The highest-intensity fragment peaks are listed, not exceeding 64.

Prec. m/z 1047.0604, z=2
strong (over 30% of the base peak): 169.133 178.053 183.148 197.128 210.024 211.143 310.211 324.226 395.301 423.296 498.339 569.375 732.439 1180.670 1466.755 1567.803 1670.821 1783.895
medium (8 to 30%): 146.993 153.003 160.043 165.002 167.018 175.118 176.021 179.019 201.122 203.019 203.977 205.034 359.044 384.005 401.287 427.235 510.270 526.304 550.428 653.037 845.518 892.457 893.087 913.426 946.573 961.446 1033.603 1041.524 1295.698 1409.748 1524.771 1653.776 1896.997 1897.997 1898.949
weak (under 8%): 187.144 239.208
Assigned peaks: {"y1 +R": 175.118, "y3 +LI": 401.287, "y4 +P": 498.339, "y5 +A": 569.375, "y6 +Y": 732.439, "y7 +L": 845.518, "y8 +T": 946.573, "y9 +S": 1033.603, "y10 +F": 1180.670, "y11 +D": 1295.698, "y12 +N": 1409.748, "y13 +G": 1466.755, "y14 +T": 1567.803, "y15 +C": 1670.821, "y16 +I": 1783.895, "y16++": 892.457, "y17 +I": 1896.997, "b2 +VP": 197.128, "b3 +I": 310.211, "b4 +I": 423.296, "b5 +C": 526.304, "y15-NH3": 1653.776, "a2": 169.133, "a4": 395.301, "internal PI-CO": 183.148, "internal PI": 211.143, "internal PII": 324.226, "internal PIIC": 427.235, "y17 isotope": 1897.997}
Proposed peptide: VPIICTGNDFSTLYAPLIR
Probability: 99%
PTMs: none
Formula: C96H153N23O27S
Calculated monoisotopic mass: 2092.1027 Da
Precursor error: +1.7 ppm
Explained intensity: 74%
Cleavages seen: 16 of 18
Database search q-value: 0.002
Precursor neutral mass: 2092.106 Da

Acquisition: Material from Arabidopsis thaliana was analysed. The peptides result from digestion with trypsin. Note that the instrument was Q Exactive.